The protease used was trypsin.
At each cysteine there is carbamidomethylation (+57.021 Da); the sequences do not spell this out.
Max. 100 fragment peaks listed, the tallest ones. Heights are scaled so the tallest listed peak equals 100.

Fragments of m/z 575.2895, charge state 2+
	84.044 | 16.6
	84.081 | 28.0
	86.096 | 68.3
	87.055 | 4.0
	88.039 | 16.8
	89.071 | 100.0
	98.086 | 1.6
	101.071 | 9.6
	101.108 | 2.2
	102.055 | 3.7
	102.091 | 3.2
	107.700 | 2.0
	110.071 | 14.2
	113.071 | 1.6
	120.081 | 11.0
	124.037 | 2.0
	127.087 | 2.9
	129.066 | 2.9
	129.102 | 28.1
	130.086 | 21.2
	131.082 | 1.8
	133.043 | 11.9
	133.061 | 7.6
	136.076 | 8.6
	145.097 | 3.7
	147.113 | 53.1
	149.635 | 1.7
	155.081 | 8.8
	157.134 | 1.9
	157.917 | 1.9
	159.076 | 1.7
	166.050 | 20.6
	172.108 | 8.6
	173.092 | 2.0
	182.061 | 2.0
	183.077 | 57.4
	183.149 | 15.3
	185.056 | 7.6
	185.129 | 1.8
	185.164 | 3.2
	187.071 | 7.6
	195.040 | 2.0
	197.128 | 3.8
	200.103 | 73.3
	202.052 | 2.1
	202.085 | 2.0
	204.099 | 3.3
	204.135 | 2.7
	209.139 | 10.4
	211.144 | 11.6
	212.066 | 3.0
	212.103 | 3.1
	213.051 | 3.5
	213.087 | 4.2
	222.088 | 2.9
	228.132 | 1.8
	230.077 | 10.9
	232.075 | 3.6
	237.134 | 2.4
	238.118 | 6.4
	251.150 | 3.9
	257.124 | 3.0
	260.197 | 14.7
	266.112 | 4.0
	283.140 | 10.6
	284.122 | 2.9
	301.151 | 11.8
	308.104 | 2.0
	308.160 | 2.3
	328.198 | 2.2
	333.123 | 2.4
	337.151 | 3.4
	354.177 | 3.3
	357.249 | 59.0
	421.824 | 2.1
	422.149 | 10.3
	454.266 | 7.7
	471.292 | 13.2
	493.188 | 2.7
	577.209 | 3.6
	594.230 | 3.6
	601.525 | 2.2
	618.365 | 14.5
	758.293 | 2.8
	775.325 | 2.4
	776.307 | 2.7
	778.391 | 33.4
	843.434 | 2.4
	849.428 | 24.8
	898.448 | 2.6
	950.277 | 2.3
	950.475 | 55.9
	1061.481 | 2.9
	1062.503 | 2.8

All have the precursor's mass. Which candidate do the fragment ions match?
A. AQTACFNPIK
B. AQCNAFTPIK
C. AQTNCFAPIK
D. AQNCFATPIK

AQTACFNPIK (A). Matched fragment ions of the b and y series: 10 for A, 5 for B, 7 for C and 5 for D.

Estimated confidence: near certain, 99%
Fragment matches: 84.044 is immonium Q-NH3, 84.081 is immonium K-NH3, 86.096 is immonium L/I, 87.055 is immonium N, 101.071 is immonium Q, 101.108 is immonium K, 120.081 is immonium F, 129.102 is y1-H2O, 130.086 is y1-NH3, 133.043 is immonium C(cam), 145.097 is internal TA-CO, 147.113 is y1, 155.081 is internal TA-H2O, 172.108 is a2, 173.092 is internal TA, 183.077 is b2-NH3, 183.149 is internal PI-CO, 200.103 is b2, 211.144 is internal PI, 212.103 is internal NP, 232.075 is internal AC, 260.197 is y2, 283.140 is b3-H2O, 284.122 is b3-NH3, 301.151 is b3, 308.104 is internal CF, 333.123 is internal TAC, 354.177 is b4-H2O, 357.249 is y3, 422.149 is internal CFN, 454.266 is y4-NH3, 471.292 is y4, 493.188 is internal ACFN, 618.365 is y5, 775.325 is b7-H2O, 776.307 is b7-NH3, 778.391 is y6, 849.428 is y7, 950.475 is y8